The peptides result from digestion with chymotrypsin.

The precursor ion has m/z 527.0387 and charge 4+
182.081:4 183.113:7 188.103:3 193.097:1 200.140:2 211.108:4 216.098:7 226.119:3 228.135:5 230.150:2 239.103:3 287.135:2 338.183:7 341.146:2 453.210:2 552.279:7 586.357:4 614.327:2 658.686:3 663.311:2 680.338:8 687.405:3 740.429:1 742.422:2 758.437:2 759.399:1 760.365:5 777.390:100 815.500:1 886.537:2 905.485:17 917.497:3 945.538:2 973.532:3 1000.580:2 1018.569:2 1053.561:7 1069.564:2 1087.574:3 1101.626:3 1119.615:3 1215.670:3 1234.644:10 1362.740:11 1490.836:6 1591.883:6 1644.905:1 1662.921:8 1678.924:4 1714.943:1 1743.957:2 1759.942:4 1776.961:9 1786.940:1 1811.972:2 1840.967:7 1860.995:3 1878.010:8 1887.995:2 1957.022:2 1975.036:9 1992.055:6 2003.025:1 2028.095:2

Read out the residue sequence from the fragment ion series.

At charge 4+, a precursor m/z of 527.0387 gives a neutral mass of 2104.126 Da.

y-ion series, C-terminus onward, starting at 19.018 (water plus a proton):
y1 182.081: +163.063 = Y
y2 338.183: +156.102 = R
y3 453.210: +115.027 = D
y4 552.279: +99.069 = V
y5 680.338: +128.059 = Q
y6 777.390: +97.052 = P
y7 905.485: +128.095 = K
y8 1018.569: +113.084 = L/I
y9 1119.615: +101.046 = T
y10 1234.644: +115.029 = D
y11 1362.740: +128.096 = K
y12 1490.836: +128.096 = K
y13 1591.883: +101.047 = T
y14 1662.921: +71.038 = A
y15 1776.961: +114.040 = N
y16 1878.010: +101.049 = T
y17 1992.055: +114.045 = N
Going from the last y ion to the whole peptide (MH+): 113.08 = L/I

b ladder from the N-terminus, baseline proton = 1.007:
b2 228.135: +227.128 = maybe A + R, or L/I + N, or Q + V; order not shown
b ion 1087.574: +859.439 = an unassigned stretch

Match: LNTNATKKDTIKPQVDRY, calculated mass 2104.128 Da. Caveat: nothing in these steps tells L from I.

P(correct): 99%
Assignments: 182.081 y1 | 338.183 y2 | 453.210 y3 | 552.279 y4 | 680.338 y5 | 777.390 y6 | 905.485 y7 | 1018.569 y8 | 1119.615 y9 | 1234.644 y10 | 1362.740 y11 | 1490.836 y12 | 1591.883 y13 | 1662.921 y14 | 1776.961 y15 | 1878.010 y16 | 1992.055 y17 | 228.135 b2 | 1087.574 b10 | 663.311 y5-NH3 | 760.365 y6-NH3 | 1644.905 y14-H2O | 1759.942 y15-NH3 | 1860.995 y16-NH3 | 1975.036 y17-NH3 | 211.108 b2-NH3 | 1069.564 b10-H2O | 200.140 a2 | 188.103 internal-NT-CO | 216.098 internal-NT | 226.119 internal-PQ | 230.150 internal-TK | 287.135 internal-TNA